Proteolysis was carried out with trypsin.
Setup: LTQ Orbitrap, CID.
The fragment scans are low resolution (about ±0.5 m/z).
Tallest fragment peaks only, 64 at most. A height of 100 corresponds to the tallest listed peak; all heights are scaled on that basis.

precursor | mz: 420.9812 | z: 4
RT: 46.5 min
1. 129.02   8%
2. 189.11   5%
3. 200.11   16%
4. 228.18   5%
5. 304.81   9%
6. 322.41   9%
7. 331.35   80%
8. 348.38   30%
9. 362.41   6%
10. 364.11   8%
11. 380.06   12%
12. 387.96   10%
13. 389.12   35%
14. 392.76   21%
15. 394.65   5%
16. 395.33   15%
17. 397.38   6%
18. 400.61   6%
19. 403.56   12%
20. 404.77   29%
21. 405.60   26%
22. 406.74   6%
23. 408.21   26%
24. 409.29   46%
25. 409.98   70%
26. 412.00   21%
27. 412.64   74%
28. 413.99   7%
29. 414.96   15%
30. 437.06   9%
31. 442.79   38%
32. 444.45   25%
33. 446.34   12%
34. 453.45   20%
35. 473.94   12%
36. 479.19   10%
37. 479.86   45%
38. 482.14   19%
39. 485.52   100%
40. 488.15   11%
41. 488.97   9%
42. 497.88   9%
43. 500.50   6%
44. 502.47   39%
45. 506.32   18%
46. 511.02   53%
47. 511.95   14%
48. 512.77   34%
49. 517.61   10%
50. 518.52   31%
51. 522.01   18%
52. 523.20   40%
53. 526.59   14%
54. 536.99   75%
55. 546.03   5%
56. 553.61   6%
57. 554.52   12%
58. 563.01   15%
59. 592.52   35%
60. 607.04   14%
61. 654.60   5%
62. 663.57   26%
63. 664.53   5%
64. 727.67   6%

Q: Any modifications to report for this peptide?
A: Nope.

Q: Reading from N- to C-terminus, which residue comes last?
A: K = lysine.

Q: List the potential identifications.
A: NLKLGIHEDSQNKGK
Conf.: 0.99

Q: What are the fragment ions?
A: 485.52 (y13+++); 331.35 (y6++); 412.64 (b11+++); 511.02 (b9++); 523.20 (y14+++); 442.79 (y12+++); 389.12 (b7++ or y7++); 348.38 (y9+++); 663.57 (y12++); 444.45 (b8-H2O++ or y8-H2O++); 453.45 (y8++ or b8++); 522.01 (y9++); 200.11 (a2); 607.04 (y11++); 554.52 (b10++); 446.34 (y4); 129.02 (y1-H2O); 727.67 (y13++); 228.18 (b2)

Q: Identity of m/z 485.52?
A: m/z 485.52 is assigned as y13+++, that is, the last 13 residues (KLGIHEDSQNKGK), charge 3+.

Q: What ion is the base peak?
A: m/z 485.52, ion y13+++, the last 13 residues (KLGIHEDSQNKGK), charge 3+.